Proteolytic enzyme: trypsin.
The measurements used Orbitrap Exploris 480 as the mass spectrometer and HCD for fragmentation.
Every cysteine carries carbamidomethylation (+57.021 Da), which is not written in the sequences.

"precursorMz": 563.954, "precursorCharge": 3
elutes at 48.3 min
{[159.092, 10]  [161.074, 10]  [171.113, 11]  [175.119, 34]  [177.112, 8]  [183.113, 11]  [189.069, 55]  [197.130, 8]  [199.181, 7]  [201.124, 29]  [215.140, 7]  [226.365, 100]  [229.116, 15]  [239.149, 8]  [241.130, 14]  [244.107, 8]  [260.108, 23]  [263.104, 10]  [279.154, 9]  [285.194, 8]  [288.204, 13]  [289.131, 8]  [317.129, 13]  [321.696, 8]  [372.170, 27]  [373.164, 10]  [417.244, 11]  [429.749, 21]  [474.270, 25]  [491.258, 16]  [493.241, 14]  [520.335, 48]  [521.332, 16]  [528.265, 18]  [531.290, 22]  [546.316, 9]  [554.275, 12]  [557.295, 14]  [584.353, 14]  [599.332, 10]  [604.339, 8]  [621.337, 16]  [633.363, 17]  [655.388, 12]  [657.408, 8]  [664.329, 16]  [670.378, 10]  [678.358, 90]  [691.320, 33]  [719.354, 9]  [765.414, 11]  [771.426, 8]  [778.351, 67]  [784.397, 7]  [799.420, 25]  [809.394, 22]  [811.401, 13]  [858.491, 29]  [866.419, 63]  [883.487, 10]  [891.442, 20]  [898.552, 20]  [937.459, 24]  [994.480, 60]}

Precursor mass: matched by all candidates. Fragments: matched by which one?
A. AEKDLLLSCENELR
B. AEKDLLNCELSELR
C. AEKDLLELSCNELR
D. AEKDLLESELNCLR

Selected: C, AEKDLLELSCNELR.

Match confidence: 0.99
Matched peaks:
y6: 778.351
y1: 175.119
y5: 691.320
b7: 799.420
y4: 531.290
y7: 891.442
b5: 557.295
y2: 288.204
y3: 417.244
b6: 670.378
b5²⁺: 279.154
a7: 771.426
Looks chimeric with: MGAGMGFGLER/2 at m/z 563.26, with b2 189.069, b3 260.108, b4 317.129, y4 474.270, y5 621.337, y6 678.358, y7 809.394, y8 866.419, y9 937.459, y10 994.480